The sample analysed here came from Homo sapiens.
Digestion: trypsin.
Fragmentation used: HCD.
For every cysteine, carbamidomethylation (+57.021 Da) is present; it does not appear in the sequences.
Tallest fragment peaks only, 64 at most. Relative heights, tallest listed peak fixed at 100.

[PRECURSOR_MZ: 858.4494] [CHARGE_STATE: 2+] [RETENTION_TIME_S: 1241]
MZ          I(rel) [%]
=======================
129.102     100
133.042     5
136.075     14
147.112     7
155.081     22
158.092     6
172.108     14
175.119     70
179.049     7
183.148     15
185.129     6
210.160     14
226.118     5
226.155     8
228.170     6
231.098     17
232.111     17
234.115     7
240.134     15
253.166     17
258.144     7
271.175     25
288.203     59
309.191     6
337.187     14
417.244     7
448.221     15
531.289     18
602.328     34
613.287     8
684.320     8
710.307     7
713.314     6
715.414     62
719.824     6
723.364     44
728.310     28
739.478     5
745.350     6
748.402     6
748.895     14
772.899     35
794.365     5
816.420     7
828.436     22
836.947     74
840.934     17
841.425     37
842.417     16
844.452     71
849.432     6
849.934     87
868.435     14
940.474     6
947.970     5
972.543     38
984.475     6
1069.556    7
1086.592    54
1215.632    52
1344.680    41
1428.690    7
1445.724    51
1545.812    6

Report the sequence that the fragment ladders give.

The precursor appears at m/z 858.4494 with charge 2+; its neutral mass is 1714.884 Da.

Take water plus a proton (19.018) as the start and read the y series from the C-terminus:
y1 175.119: +156.101 = R
y2 288.203: +113.084 = L/I
y3 417.244: +129.041 = E
y4 531.289: +114.045 = N
y5 602.328: +71.039 = A
y6 715.414: +113.086 = L/I
y7 844.452: +129.038 = E
y8 972.543: +128.091 = K
y9 1086.592: +114.049 = N
y10 1215.632: +129.040 = E
y11 1344.680: +129.048 = E
y12 1445.724: +101.044 = T
Mass difference, last y ion to MH+: 270.17 = an unassigned stretch

We read the b series from the N-terminus, starting from a proton (1.007):
b1 172.108: +171.101 = K with the terminal +43.01
b2 271.175: +99.067 = V
b? 1428.690: +1157.515 = an unassigned stretch
(MH+ - H2O) less the final b ion: 269.19 = maybe L/I + R; order not shown

The matched peptide reads [Carbamyl]-KVTEENKELANELR and has a calculated mass of 1714.885 Da. Caveat: nothing in these steps tells L from I.

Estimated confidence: 0.99
Assigned peaks: 158.092 -> y1-NH3 | 172.108 -> b1 | 175.119 -> y1 | 185.129 -> LA internal | 231.098 -> TE internal | 240.134 -> KE-H2O internal | 253.166 -> b2-H2O | 258.144 -> KE internal | 271.175 -> b2 | 288.203 -> y2 | 417.244 -> y3 | 531.289 -> y4 | 602.328 -> y5 | 613.287 -> b5-NH3 | 715.414 -> y6 | 723.364 -> y12²⁺ | 772.899 -> y13²⁺ | 844.452 -> y7 | 849.934 -> precursor-NH3²⁺ | 972.543 -> y8 | 1069.556 -> y9-NH3 | 1086.592 -> y9 | 1215.632 -> y10 | 1344.680 -> y11 | 1428.690 -> b12 | 1445.724 -> y12